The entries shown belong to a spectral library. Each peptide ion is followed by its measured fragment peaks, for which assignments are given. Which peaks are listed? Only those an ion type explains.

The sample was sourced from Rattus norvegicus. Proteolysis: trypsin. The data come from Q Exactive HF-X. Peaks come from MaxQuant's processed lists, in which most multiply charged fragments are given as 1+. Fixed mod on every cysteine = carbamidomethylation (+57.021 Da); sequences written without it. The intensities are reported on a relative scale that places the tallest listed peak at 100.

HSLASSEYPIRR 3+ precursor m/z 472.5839
102.056 -> 4 imm(E)
110.072 -> 100 imm(H)
112.087 -> 5 imm(R-NH3)
136.076 -> 17 imm(Y)
158.093 -> 4 y1-NH3
173.128 -> 15 internal SL-CO
175.119 -> 26 y1
183.113 -> 2 internal SL-H2O
201.123 -> 13 internal SL
225.098 -> 12 b2
262.670 -> 3 y4-NH3(2+)
338.180 -> 2 b3
466.586 -> 2 precursor-H2O(3+)
504.264 -> 3 y8(2+)
524.332 -> 10 y4-NH3
539.787 -> 5 y9(2+)
541.357 -> 7 y4
596.328 -> 9 y10(2+)
687.389 -> 5 y5-NH3
704.421 -> 16 y5
990.493 -> 4 y8-NH3
1260.677 -> 4 y11-H2O
1278.682 -> 24 y11
1415.739 -> 3 precursor
Confidence in the match: 99%